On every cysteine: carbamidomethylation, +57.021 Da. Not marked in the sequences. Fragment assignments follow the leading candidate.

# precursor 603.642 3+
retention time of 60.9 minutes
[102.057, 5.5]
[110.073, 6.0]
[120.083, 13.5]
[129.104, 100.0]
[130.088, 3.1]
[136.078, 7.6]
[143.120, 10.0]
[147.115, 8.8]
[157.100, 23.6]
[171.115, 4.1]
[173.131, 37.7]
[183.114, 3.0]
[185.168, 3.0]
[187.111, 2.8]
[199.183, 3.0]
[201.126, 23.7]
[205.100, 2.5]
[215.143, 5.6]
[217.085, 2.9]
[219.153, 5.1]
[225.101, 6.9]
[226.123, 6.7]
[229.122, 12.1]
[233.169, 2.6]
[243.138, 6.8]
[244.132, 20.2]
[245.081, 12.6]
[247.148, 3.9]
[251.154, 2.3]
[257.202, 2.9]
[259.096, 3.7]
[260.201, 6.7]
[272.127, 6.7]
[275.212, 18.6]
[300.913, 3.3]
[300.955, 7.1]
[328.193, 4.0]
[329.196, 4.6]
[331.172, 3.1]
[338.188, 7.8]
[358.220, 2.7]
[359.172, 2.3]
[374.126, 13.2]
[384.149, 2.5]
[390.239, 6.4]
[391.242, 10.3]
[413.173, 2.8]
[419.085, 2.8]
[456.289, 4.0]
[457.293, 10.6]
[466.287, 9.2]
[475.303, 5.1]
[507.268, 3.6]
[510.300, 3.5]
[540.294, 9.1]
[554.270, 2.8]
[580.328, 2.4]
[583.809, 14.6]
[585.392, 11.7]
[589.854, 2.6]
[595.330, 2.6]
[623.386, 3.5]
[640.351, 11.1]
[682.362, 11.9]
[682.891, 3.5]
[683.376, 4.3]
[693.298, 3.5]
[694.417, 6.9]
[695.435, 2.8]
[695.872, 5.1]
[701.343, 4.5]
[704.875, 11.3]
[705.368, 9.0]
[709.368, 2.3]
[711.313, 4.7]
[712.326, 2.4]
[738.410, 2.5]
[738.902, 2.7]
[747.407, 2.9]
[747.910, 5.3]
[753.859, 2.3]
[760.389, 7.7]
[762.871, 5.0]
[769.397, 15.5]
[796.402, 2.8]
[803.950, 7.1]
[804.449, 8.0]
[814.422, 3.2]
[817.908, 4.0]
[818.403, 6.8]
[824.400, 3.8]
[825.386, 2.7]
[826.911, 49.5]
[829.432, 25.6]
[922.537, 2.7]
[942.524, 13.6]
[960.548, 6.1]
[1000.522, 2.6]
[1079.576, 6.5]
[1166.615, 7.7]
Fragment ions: 147.115 y1 | 466.287 y3 | 595.330 y4 | 682.362 y5 | 829.432 y6 | 942.524 y7 | 1079.576 y8 | 540.294 y8^2 | 1166.615 y9 | 583.809 y9^2 | 640.351 y10^2 | 704.875 y11^2 | 769.397 y12^2 | 826.911 y13^2 | 157.100 b1 | 272.127 b2 | 753.859 b12^2 | 130.088 y1-17 | 695.872 y11-18^2 | 760.389 y12-18^2 | 817.908 y13-18^2 | 818.403 y13-17^2 | 712.326 b6-18 | 129.104 a1 | 244.132 a2 | 173.131 int. IS-28 | 183.114 int. IS-18 | 201.126 int. IS | 215.143 int. EI-28 | 217.085 int. SE | 225.101 int. SH | 243.138 int. EI | 245.081 int. DE | 251.154 int. HI | 259.096 int. EE | 338.188 int. ISH | 374.126 int. DEE | 102.057 imm(E) | 110.073 imm(H) | 120.083 imm(F) | 136.078 imm(Y)
ID: [+43.0058]-IDEEISHIFSEYRK - 85%
Modified residues: carbamylation on the N-terminus
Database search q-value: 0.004
Order not fixed by the main ion series: none

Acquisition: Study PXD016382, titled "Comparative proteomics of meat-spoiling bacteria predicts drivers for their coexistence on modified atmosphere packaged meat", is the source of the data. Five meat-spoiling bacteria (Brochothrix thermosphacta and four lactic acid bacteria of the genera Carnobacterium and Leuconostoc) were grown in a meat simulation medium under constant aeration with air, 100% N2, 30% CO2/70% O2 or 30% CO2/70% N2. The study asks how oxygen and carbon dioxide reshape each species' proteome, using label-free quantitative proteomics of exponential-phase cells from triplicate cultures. Experimental condition: material: bacterial cells; medium: meat simulation medium; time: exponential growth phase. Peptides were produced with trypsin as the protease. Run on Q Exactive HF-X, fragmented with HCD.